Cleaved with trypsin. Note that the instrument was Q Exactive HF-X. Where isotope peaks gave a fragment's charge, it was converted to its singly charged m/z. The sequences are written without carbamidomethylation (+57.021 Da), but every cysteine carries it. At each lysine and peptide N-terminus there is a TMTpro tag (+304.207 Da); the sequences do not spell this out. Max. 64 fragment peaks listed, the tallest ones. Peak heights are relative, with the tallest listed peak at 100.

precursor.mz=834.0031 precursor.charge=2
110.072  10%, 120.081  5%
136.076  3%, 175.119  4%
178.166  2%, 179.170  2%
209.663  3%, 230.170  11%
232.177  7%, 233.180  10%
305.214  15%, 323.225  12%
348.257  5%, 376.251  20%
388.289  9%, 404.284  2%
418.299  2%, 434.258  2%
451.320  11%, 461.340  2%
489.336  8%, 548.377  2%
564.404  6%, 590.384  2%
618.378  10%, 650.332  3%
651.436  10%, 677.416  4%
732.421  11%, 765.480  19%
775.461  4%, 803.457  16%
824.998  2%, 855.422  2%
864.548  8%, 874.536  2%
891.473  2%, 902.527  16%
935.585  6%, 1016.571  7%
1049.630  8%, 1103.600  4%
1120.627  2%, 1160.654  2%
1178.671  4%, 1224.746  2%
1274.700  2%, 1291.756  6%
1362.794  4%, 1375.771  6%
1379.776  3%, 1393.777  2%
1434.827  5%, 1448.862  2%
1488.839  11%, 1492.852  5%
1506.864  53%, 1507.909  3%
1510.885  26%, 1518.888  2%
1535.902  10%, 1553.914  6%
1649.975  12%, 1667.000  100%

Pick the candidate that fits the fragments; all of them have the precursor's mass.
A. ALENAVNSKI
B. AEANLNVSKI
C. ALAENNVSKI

A fits best.

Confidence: 99%
Annotation: whole tag 305.214, a1 348.257, b1 376.251, a2 461.340, b2 489.336, y2 564.404, a3 590.384, b3 618.378, y3 651.436, b4 732.421, y4 765.480, a5 775.461, b5 803.457, precursor-18^2+ 824.998, y5 864.548, a6 874.536, b6 902.527, y6 935.585, b7 1016.571, y7 1049.630, b8 1103.600, y8-18 1160.654, y8 1178.671, y9 1291.756, a9 1507.909, b9-17 1518.888, b9 1535.902, precursor 1667.000